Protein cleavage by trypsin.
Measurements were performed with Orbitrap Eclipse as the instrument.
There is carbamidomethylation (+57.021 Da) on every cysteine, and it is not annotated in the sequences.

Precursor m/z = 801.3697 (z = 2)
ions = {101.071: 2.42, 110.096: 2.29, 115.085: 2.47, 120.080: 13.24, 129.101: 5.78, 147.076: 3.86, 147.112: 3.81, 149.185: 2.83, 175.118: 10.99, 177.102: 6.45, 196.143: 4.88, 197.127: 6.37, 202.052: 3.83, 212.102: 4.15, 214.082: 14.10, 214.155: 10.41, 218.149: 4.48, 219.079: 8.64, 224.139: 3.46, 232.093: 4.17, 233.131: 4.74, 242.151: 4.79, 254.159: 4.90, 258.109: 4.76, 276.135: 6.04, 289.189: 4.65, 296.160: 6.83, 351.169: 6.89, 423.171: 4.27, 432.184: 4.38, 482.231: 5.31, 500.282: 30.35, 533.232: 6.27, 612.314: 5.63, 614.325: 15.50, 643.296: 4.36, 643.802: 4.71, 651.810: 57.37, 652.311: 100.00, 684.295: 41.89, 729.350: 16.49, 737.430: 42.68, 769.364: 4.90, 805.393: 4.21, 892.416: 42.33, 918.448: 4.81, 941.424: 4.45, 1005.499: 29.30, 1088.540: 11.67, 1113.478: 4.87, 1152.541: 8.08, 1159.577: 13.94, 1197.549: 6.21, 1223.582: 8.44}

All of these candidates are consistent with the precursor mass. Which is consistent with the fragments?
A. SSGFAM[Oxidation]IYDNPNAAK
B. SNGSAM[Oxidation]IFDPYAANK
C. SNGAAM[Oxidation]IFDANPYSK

A
Ion matches (b and y): 11 for A, 1 for B and 2 for C.

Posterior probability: 0.99
Explained peaks:
F immonium	120.080
y1-H2O	129.101
a2	147.076
y1	147.112
b3-H2O	214.082
y2	218.149
b3	232.093
internal-GFA	276.135
y3	289.189
internal-GFAM[Oxidation]	423.171
b5-H2O	432.184
y5	500.282
b6-CH4SO	533.232
y6	614.325
y7	729.350
parent-CH4SO++	769.364
y8	892.416
y9	1005.499
y10-CH4SO	1088.540
y10	1152.541
y11-CH4SO	1159.577
y11	1223.582